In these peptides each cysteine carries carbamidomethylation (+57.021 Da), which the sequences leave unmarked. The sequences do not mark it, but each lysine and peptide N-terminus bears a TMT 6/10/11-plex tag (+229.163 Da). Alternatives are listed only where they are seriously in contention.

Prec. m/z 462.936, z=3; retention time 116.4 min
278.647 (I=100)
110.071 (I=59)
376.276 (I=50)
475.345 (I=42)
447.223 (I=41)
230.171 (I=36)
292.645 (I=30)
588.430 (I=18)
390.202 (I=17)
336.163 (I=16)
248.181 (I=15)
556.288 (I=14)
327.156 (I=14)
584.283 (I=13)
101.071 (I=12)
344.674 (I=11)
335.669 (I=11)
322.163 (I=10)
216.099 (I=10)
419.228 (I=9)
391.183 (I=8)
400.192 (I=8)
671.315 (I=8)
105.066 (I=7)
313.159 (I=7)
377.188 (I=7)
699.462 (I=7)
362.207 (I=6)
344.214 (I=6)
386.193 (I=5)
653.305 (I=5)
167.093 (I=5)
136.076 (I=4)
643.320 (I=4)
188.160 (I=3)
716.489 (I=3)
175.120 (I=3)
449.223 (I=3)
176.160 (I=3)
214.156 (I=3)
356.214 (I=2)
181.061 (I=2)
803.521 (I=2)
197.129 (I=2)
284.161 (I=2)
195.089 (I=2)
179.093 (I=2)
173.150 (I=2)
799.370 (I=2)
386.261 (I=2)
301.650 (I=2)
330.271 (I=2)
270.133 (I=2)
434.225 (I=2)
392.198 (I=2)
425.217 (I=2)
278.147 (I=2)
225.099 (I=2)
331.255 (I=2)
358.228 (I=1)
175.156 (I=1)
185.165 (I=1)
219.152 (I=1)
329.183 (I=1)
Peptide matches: {"CGHSQLVK": "99%"}
Modifications: only the fixed ones; Elemental formula: C54[13C]8H105N15[15N]2O16S; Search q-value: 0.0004; Source protein: NFX1-type zinc finger-containing protein 1 (Znfx1, Q8R151); Residues: 1401-1408; Organism: Mus musculus; Order not shown by the fragments: none
Fragment assignments:
101.071 imm(Q)
110.071 imm(H)
167.093 internal GH-CO
195.089 internal GH
216.099 internal SQ
225.099 internal HS
230.171 intact tag
292.645 b3++
327.156 b4-H2O++
329.183 internal SQL
336.163 b4++
362.207 a1
376.276 y1
390.202 b1
391.183 b5-H2O++
400.192 b5++
419.228 a2
447.223 b2
475.345 y2
556.288 a3
584.283 b3
588.430 y3
643.320 a4
653.305 b4-H2O
671.315 b4
699.462 y4-NH3
716.489 y4
799.370 b5
803.521 y5

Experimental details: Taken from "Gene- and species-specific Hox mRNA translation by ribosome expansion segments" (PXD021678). The material is from Mus musculus. The sample: strain: C3H/10T1/2; material: cell lysate; extract: 4xS1m aptamer RNA pulldown, RNase A eluate. The protease used was trypsin. Run on LTQ Orbitrap Elite, fragmented with HCD.